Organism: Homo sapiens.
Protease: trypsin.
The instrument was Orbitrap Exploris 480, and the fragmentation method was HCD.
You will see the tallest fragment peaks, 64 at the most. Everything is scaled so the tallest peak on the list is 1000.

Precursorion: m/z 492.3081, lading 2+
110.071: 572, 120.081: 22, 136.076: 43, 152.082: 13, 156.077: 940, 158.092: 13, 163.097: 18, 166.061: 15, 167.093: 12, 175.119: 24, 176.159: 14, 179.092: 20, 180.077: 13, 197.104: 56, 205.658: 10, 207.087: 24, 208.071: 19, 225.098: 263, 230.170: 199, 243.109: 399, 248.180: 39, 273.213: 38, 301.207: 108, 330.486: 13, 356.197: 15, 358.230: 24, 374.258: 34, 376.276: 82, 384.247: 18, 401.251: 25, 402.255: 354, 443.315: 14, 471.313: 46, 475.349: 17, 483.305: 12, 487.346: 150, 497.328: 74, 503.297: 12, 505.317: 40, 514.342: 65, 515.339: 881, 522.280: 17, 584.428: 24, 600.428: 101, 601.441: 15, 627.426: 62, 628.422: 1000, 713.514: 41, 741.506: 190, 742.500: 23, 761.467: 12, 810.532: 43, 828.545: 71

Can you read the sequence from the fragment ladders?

From precursor m/z 492.3081 and charge 2+, the neutral mass comes to 982.602 Da.

Reading from the C-terminal end, the y series starts at water plus a proton (19.018):
y1 156.077: +137.059 = H
y2 243.109: +87.032 = S
y3 356.197: +113.088 = L/I
Taking the last y ion from MH+ leaves 627.41 = unidentified residues

b ions: N-terminus first, starting mass one proton (1.007):
b1 301.207: +300.200 = A with the terminal +229.16
b2 402.255: +101.048 = T
b3 515.339: +113.084 = L/I
b4 628.422: +113.083 = L/I
b5 741.506: +113.084 = L/I
b6 828.545: +87.039 = S
MH+ - H2O - last b ion: 137.05 = H

Peptide: [TMT6plex]-ATILISH | calculated mass: 982.601 Da. These steps cannot tell L from I.

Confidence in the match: 0.98
Peak assignments: 110.071 [imm H], 156.077 [y1], 225.098 [y2-H2O], 230.170 [tag ion], 243.109 [y2], 273.213 [a1], 301.207 [b1], 356.197 [y3], 374.258 [a2], 384.247 [b2-H2O], 402.255 [b2], 483.305 [parent-H2O 2+], 487.346 [a3], 497.328 [b3-H2O], 515.339 [b3], 600.428 [a4], 628.422 [b4], 713.514 [a5], 741.506 [b5], 810.532 [b6-H2O], 828.545 [b6]